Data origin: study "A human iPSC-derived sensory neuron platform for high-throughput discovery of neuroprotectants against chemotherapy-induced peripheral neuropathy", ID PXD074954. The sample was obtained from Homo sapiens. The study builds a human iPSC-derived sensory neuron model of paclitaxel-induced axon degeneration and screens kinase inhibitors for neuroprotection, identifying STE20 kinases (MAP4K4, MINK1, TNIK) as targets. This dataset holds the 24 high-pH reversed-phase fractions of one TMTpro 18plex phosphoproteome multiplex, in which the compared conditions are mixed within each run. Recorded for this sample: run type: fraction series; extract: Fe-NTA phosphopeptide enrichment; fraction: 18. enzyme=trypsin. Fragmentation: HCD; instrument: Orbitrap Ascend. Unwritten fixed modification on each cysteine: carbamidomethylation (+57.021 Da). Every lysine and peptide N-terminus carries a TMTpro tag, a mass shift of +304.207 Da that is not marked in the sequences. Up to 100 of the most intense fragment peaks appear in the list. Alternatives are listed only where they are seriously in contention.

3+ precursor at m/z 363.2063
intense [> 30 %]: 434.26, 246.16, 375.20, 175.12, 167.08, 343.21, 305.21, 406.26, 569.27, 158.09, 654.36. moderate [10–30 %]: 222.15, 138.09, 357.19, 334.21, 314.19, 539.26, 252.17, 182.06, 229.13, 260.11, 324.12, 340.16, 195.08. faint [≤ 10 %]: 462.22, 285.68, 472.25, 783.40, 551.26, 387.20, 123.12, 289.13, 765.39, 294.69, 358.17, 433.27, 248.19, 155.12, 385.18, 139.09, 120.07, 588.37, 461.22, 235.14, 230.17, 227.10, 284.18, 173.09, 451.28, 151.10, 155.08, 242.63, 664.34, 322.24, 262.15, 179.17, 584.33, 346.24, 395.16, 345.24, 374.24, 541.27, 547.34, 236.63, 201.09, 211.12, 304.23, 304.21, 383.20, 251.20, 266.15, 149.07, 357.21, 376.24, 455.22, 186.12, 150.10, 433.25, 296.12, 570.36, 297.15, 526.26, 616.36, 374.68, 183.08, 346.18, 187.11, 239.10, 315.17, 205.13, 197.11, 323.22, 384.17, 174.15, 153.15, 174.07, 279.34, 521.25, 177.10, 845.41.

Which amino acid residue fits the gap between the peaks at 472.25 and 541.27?
The spacing comes out at 69.02. That corresponds to serine (S) with dehydration, residue mass 69.02.

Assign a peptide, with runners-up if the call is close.
ELS[-18.0106]PEAR (confidence 90%)

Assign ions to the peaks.
139.09 int. S[-18.0106]P-CO, 149.07 int. S[-18.0106]P-H2O, 158.09 y1-NH3, 167.08 int. S[-18.0106]P, 173.09 int. EA-CO, 175.12 y1, 183.08 int. EA-H2O, 201.09 int. EA, 227.10 int. PE, 229.13 y2-NH3, 236.63 y4++, 246.16 y2, 296.12 int. S[-18.0106]PE, 305.21 intact tag, 357.19 y3-H2O, 357.21 precursor-H2O+++, 358.17 y3-NH3, 375.20 y3, 406.26 a1, 434.26 b1, 455.22 y4-NH3, 472.25 y4, 541.27 y5, 547.34 b2, 588.37 a3, 616.36 b3, 654.36 y6

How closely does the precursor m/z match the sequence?
The expected m/z is 363.2071, making the error -2.1 ppm.